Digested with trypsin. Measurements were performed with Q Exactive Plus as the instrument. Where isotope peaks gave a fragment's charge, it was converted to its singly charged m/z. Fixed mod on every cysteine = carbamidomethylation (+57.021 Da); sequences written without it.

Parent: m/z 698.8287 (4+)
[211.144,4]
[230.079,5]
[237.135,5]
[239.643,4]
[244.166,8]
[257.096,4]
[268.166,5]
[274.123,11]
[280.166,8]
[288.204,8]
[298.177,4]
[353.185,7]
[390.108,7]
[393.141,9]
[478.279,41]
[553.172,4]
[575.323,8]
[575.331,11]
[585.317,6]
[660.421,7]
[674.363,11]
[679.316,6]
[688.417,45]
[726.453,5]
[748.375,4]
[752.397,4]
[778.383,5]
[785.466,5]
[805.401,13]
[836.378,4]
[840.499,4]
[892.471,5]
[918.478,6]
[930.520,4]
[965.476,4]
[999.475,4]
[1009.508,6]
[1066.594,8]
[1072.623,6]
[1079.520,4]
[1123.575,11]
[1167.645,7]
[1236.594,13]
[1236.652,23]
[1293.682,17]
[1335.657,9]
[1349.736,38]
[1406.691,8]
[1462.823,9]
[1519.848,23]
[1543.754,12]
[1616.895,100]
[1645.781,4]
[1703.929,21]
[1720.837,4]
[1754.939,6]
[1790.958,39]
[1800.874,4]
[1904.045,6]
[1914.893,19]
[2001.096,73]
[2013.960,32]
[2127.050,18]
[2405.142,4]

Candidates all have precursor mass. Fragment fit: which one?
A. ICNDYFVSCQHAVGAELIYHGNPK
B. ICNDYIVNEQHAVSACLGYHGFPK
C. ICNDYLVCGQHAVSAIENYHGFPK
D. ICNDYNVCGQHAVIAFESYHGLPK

ICNDYIVNEQHAVSACLGYHGFPK, labeled B. The b and y ion matches total 4 for A, 14 for B, 8 for C and 5 for D.

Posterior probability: 99%
Peak identities: 244.17 [y2], 585.32 [y5], 748.38 [y6], 805.40 [y7], 918.48 [y8], 1236.59 [y11], 1335.66 [y12], 1406.69 [y13], 1543.75 [y14], 1914.89 [y17], 2013.96 [y18], 2127.05 [y19], 2405.14 [y21], 274.12 [b2], 390.11 [internal CND], 393.14 [internal NDY], 553.17 [internal CNDY]